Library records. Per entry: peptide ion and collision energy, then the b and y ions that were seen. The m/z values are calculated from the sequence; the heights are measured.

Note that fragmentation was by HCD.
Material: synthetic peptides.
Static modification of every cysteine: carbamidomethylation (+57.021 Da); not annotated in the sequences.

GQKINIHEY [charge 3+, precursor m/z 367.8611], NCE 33
182.081:866 = y(1), 186.087:182 = b(2), 281.137:90 = y(4)++,
311.124:77 = y(2), 314.182:60 = b(3), 427.266:124 = b(4),
448.183:1000 = y(3), 458.748:80 = y(7)++, 541.309:48 = b(5),
561.267:168 = y(4), 654.393:48 = b(6), 675.310:305 = y(5),
788.394:173 = y(6)

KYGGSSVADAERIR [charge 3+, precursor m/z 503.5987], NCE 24
136.074:13 = Y immonium, 175.119:24 = y(1), 222.656:32 = y(3)++,
292.166:55 = b(2), 322.696:177 = y(5)++, 349.187:4 = b(3),
380.209:5 = y(6)++, 415.728:4 = y(7)++, 444.304:5 = y(3),
508.778:13 = y(9)++, 552.294:14 = y(10)++, 580.273:6 = b(6),
580.805:40 = y(11)++, 609.315:675 = y(12)++, 611.297:9 = b(12)++,
644.384:14 = y(5), 667.839:16 = b(13)++, 679.341:7 = b(7),
690.847:1000 = y(13)++, 865.405:38 = b(9)

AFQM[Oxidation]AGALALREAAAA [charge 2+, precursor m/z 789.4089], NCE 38
161.092:115 = y(2), 219.113:325 = b(2), 232.129:25 = y(3),
347.171:393 = b(3), 494.207:143 = b(4), 565.244:35 = b(5),
588.310:223 = y(6), 622.265:26 = b(6), 693.302:30 = b(7),
701.394:269 = y(7), 772.431:482 = y(8), 885.515:482 = y(9),
956.552:265 = y(10), 1013.574:1000 = y(11), 1084.611:791 = y(12),
1231.646:87 = y(13), 1359.705:14 = y(14)

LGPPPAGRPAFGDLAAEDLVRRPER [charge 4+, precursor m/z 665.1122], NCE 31
171.113:54 = b(2), 175.119:98 = y(1), 268.166:59 = b(3),
309.195:7 = y(7)+++, 365.218:27 = b(4), 463.288:70 = y(7)++,
475.604:8 = y(12)+++, 520.802:29 = y(8)++, 590.330:11 = b(7),
709.047:12 = y(19)+++, 709.383:30 = b(15)++, 712.902:39 = y(12)++,
732.726:20 = y(20)+++, 765.077:688 = y(21)+++, 797.428:1000 = y(22)+++,
798.926:12 = y(14)++, 828.443:12 = b(24)+++, 829.779:140 = y(23)+++,
848.786:193 = y(24)+++

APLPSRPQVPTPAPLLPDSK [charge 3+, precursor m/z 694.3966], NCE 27
147.113:80 = y(1), 169.097:403 = b(2), 234.145:100 = y(2),
282.181:232 = b(3), 385.226:132 = y(7)++, 424.243:60 = b(8)++,
446.225:211 = y(4), 469.271:181 = y(9)++, 473.777:111 = b(9)++,
559.309:42 = y(5), 568.322:111 = y(11)++, 572.827:134 = b(11)++,
769.445:236 = y(7), 851.978:62 = y(16)++, 900.504:1000 = y(17)++,
937.535:270 = y(9), 946.547:195 = b(9), 957.046:261 = y(18)++,
1135.636:115 = y(11), 1144.647:77 = b(11)

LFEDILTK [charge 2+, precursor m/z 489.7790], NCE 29
147.113:44 = y(1), 248.160:159 = y(2), 261.160:254 = b(2),
361.245:121 = y(3), 390.202:25 = b(3), 433.237:65 = y(7)++,
474.329:112 = y(4), 505.229:45 = b(4), 589.356:188 = y(5),
618.313:38 = b(5), 718.398:1000 = y(6), 865.467:590 = y(7)

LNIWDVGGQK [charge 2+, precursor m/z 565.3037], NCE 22
147.113:25 = y(1), 228.134:1000 = b(2), 275.171:6 = y(2),
332.193:31 = y(3), 341.218:291 = b(3), 389.214:142 = y(4),
395.198:15 = y(7)++, 451.740:186 = y(8)++, 488.283:115 = y(5),
508.762:51 = y(9)++, 527.298:54 = b(4), 603.310:458 = y(6),
642.325:32 = b(5), 741.393:19 = b(6), 789.389:859 = y(7),
798.414:7 = b(7), 855.436:2 = b(8), 902.473:530 = y(8),
983.495:9 = b(9), 1016.516:95 = y(9)

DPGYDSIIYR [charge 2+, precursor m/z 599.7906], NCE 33
175.119:213 = y(1), 213.087:641 = b(2), 270.108:821 = b(3),
338.182:235 = y(2), 433.172:208 = b(4), 451.266:302 = y(3),
465.240:3 = y(7)++, 542.277:438 = y(9)++, 548.199:60 = b(5),
564.350:153 = y(4), 635.231:26 = b(6), 651.382:679 = y(5),
766.409:1000 = y(6), 861.399:7 = b(8), 929.473:367 = y(7),
986.494:775 = y(8), 1083.547:18 = y(9)

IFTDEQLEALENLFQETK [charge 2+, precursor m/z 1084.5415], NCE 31
147.113:113 = y(1), 248.160:399 = y(2), 261.160:644 = b(2),
362.207:152 = b(3), 377.203:322 = y(3), 477.234:193 = b(4),
505.262:563 = y(4), 606.277:257 = b(5), 652.330:796 = y(5),
734.336:523 = b(6), 765.414:293 = y(6), 847.420:182 = b(7),
879.457:555 = y(7), 976.462:120 = b(8), 1008.500:821 = y(8),
1047.499:167 = b(9), 1121.584:682 = y(9), 1160.583:48 = b(10),
1192.621:1000 = y(10), 1289.626:44 = b(11), 1321.663:983 = y(11),
1403.669:54 = b(12), 1434.747:604 = y(12), 1516.753:59 = b(13),
1562.806:158 = y(13), 1691.849:64 = y(14), 1806.876:46 = y(15)

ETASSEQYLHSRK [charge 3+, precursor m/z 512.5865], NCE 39
147.113:195 = y(1), 231.098:69 = b(2), 264.156:69 = y(4)++,
303.214:50 = y(2), 320.698:32 = y(5)++, 390.246:244 = y(3),
402.230:106 = y(6)++, 466.259:197 = y(7)++, 527.305:500 = y(4),
530.780:255 = y(8)++, 574.296:785 = y(9)++, 617.812:1000 = y(10)++,
640.389:379 = y(5), 653.331:527 = y(11)++, 703.855:51 = y(12)++,
803.452:375 = y(6), 931.511:219 = y(7), 1060.553:47 = y(8),
1147.585:48 = y(9)

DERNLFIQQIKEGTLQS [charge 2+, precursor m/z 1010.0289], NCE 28
234.108:159 = y(2), 347.193:45 = y(3), 401.178:65 = b(3),
505.262:59 = y(5), 515.221:70 = b(4), 572.791:67 = b(9)++,
628.305:197 = b(5), 629.333:63 = b(10)++, 634.304:155 = y(6),
757.902:398 = b(12)++, 762.399:450 = y(7), 775.373:352 = b(6),
786.412:136 = b(13)++, 836.936:141 = b(14)++, 875.483:142 = y(8),
887.994:166 = y(15)++, 888.457:775 = b(7), 893.478:199 = b(15)++,
952.515:1000 = y(16)++, 957.508:667 = b(16)++, 1003.542:99 = y(9),
1016.516:426 = b(8), 1131.600:137 = y(10), 1144.575:316 = b(9),
1244.684:59 = y(11), 1257.659:585 = b(10), 1385.754:214 = b(11),
1514.796:52 = b(12)

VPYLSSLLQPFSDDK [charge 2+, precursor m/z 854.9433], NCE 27
147.113:46 = y(1), 197.128:236 = b(2), 262.140:108 = y(2),
360.192:266 = b(3), 377.167:64 = y(3), 464.199:120 = y(4),
473.276:224 = b(4), 560.308:95 = b(5), 611.267:22 = y(5),
647.340:39 = b(6), 675.351:5 = y(12)++, 708.320:1000 = y(6),
756.883:30 = y(13)++, 760.424:118 = b(7), 805.409:756 = y(14)++,
836.378:237 = y(7), 873.508:144 = b(8), 949.463:403 = y(8),
1001.567:294 = b(9), 1062.547:163 = y(9), 1149.579:308 = y(10),
1236.611:683 = y(11), 1245.688:23 = b(11), 1332.720:8 = b(12),
1349.695:311 = y(12), 1447.747:22 = b(13), 1512.758:257 = y(13),
1562.774:9 = b(14), 1609.811:30 = y(14)

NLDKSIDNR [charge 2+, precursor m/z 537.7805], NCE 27
175.119:37 = y(1), 228.134:313 = b(2), 289.162:1000 = y(2),
343.161:88 = b(3), 366.704:70 = y(6)++, 404.189:91 = y(3),
424.217:254 = y(7)++, 471.256:41 = b(4), 480.759:185 = y(8)++,
517.273:114 = y(4), 558.288:38 = b(5), 604.305:448 = y(5),
671.372:23 = b(6), 732.400:259 = y(6), 786.399:567 = b(7),
847.427:560 = y(7)